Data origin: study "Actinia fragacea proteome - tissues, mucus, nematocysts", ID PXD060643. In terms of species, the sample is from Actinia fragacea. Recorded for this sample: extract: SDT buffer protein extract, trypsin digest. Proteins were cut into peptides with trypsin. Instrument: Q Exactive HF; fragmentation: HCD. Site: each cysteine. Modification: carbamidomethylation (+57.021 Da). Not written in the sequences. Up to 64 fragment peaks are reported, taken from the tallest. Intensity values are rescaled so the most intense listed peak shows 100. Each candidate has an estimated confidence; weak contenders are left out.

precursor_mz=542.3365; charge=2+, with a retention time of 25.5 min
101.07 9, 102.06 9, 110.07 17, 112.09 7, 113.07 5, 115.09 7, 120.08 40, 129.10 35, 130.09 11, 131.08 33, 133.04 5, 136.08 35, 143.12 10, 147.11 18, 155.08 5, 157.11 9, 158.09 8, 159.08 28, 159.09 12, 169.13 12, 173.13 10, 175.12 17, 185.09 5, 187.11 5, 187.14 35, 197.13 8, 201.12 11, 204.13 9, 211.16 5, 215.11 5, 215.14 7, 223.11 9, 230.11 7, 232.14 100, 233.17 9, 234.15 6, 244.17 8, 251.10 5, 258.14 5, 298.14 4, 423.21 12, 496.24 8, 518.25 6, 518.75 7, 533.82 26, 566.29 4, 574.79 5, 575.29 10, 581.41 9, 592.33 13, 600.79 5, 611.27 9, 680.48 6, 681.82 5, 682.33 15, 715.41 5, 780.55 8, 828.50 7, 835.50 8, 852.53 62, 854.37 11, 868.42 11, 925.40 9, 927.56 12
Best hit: RVILVVGDGR
Estimated confidence: 0.99
Mods: none
Chemical formula: C47H86N16O13
Calculated monoisotopic mass: 1082.6560 Da
Error: +2.2 ppm
Explained intensity: 33%
Bonds covered: 7 of 9
From protein: Protein-L-isoaspartate(D-aspartate) O-methyltransferase (LOC116289658, A0A6P8HIQ0)
Location: 209-218
Neutral mass: 1082.658 Da
Order taken from the database: L4-V5, G7-D8
Identified fragments: {"R-NH3 immonium": 112.09, "y1-H2O": 157.11, "y1-NH3": 158.09, "y1": 175.12, "y2-NH3": 215.11, "y2": 232.14, "p-NH3 2+": 533.82, "b5": 581.41, "b6": 680.48, "y7": 715.41, "y8": 828.50, "b8-NH3": 835.50, "b8": 852.53, "y9": 927.56}